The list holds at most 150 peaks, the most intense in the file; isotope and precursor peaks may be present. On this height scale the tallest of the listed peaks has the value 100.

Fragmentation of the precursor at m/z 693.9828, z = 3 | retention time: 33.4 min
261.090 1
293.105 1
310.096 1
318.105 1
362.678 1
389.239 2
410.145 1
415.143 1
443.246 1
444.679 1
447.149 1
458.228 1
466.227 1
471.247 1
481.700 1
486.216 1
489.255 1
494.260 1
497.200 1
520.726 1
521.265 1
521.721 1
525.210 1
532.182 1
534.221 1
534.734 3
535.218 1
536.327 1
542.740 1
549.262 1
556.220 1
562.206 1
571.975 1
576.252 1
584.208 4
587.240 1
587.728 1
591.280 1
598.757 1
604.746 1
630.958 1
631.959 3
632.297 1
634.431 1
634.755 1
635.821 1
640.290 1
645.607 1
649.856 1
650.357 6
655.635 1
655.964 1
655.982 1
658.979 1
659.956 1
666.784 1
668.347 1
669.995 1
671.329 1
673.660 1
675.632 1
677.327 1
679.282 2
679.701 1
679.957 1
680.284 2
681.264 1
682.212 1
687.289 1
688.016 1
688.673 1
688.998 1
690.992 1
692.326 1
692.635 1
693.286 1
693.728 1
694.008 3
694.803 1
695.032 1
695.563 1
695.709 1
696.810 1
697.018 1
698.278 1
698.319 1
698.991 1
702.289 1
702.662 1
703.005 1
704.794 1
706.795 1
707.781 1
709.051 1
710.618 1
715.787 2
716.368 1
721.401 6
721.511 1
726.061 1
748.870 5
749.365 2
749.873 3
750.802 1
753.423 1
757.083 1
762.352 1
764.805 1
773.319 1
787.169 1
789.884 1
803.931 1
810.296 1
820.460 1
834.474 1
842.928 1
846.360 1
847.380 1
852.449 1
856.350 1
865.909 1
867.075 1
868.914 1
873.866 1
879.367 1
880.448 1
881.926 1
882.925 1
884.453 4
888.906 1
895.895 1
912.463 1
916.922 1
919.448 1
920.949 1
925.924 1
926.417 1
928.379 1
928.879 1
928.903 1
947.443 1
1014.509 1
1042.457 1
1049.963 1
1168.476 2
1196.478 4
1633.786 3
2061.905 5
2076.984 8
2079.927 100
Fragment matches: 536.327 is y4, 650.357 is y5, 721.401 is y6, 884.453 is y7, 635.821 is y10^2, 748.870 is y12^2, 1633.786 is y13, 881.926 is y14^2, 947.443 is y15^2, 631.959 is y15^3, 318.105 is b3, 447.149 is b4, 584.208 is b5, 681.264 is b6, 810.296 is b7, 534.221 is b9^2, 1196.478 is b10, 680.284 is b11^2, 715.787 is b12^2, 846.360 is b14^2, 525.210 is b9-18^2, 706.795 is b12-18^2, 2079.927 is p, 632.297 is y15^3 M+1, 749.365 is y12^2 M+1
Proposed peptide: DAMEHPEKEEYANFTIR
Confidence: 0.90
Mass error: -4.9 ppm
Share of listed intensity explained: 59%
Backbone bonds with an ion: 12 of 16
Measured neutral mass: 2078.927 Da
Stretches of unproven order: D1-A2, K8-E9, T15-R17

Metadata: Proteolytic enzyme: trypsin.